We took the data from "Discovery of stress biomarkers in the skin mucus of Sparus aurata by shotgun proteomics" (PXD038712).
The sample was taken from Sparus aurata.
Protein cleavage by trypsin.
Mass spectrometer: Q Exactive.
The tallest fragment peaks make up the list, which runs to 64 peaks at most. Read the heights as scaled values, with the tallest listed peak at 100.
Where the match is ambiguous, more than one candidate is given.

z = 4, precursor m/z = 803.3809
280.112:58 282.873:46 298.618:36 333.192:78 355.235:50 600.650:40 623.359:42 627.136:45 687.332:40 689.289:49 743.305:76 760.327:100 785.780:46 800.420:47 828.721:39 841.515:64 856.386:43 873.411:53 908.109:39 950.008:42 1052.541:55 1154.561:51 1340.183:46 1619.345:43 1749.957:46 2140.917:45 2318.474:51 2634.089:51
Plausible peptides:
1) NPFSQDALQSSEC[Carbamidomethyl]FILDNGANGHIYVWK | 0.60
Measured neutral mass: 3209.494 Da
Peak annotations: y2 = 333.19, y12(2+) = 687.33, b6 = 689.29, b7-NH3 = 743.31, b7 = 760.33, y14(2+) = 800.42, b8-NH3 = 856.39, b8 = 873.41